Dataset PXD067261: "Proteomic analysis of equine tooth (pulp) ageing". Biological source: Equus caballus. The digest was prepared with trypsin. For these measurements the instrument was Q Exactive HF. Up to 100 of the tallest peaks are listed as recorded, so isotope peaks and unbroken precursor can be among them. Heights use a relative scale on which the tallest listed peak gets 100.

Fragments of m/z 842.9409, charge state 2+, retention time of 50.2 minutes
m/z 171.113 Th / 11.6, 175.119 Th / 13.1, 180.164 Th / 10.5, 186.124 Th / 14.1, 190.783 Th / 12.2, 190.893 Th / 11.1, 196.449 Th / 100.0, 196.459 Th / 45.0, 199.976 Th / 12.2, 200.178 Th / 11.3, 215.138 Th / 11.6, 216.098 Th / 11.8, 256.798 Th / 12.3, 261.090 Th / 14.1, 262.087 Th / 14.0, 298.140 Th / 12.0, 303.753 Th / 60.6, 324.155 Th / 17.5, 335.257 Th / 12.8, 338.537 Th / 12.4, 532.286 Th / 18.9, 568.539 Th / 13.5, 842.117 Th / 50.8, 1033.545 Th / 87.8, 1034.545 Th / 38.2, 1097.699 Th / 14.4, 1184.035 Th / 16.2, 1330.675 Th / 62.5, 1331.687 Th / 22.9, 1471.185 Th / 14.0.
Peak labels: 175.119 [y1], 532.286 [y4], 1033.545 [y8], 1330.675 [y11], 171.113 [b2], 298.140 [internal-PEA], 324.155 [internal-PPE], 1034.545 [y8 M+1], 1331.687 [y11 M+1]
Proposed peptide: LGSPPEAPIQYPYPR [90%]
Modifications: none
Precursor mass error: +3.1 ppm
Bonds covered: 5 of 14
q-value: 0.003
Source protein: LIM domain and actin binding 1 (LIMA1, F6R0Q5)
Location: 130-144
Taxon: Equus caballus
Neutral mass: 1683.867 Da
Order not fixed by the main ion series: L1-G2, S3-P4, P5-A7, P8-Y11, P12-P14